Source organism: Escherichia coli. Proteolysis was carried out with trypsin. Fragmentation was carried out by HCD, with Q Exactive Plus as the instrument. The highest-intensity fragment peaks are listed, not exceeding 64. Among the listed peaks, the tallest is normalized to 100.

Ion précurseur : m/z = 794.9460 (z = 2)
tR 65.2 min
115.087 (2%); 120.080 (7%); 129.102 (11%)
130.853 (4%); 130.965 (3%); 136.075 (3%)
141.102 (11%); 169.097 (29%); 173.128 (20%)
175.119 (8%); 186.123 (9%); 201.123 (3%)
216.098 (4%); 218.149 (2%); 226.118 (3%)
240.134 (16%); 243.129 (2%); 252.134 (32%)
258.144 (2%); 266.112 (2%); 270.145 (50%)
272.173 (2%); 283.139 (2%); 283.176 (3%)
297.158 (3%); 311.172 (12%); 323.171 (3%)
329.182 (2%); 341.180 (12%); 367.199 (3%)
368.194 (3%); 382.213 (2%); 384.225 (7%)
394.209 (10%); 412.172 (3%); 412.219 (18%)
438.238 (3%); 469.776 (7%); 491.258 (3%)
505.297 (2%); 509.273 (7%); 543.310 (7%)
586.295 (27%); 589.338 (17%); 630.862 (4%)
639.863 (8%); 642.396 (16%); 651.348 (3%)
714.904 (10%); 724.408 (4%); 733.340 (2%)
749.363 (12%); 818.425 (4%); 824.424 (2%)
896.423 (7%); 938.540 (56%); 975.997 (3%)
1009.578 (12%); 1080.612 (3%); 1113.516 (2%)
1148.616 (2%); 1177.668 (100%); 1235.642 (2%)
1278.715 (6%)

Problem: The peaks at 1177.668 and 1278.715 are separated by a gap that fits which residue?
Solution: Subtraction gives 101.047, which matches the residue mass of threonine (T) (101.048).

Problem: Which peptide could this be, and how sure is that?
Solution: AAPATPAAPAQPGLLSR (0.98)

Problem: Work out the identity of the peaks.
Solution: 115.087 a2+; 141.102 int AP-CO; 169.097 int AP; 173.128 int LS-CO; 175.119 y1+; 201.123 int LS; 226.118 int QP; 240.134 b3+; 252.134 int PAT-H2O; 270.145 int PAT; 283.139 int QPG; 283.176 a4+; 297.158 int PAQ; 311.172 b4+; 341.180 int APAT; 367.199 int PATP; 368.194 int APAQ; 384.225 a5+; 394.209 b5-H2O+; 412.219 b5+; 438.238 int PATPA; 469.776 y9++; 491.258 b6-H2O+; 505.297 y10++; 509.273 b6+; 589.338 y12++; 630.862 y13-H2O++; 639.863 y13++; 642.396 y6+; 651.348 b8+; 714.904 y15-H2O++; 938.540 y9+; 1009.578 y10+; 1080.612 y11+; 1177.668 y12+; 1278.715 y13+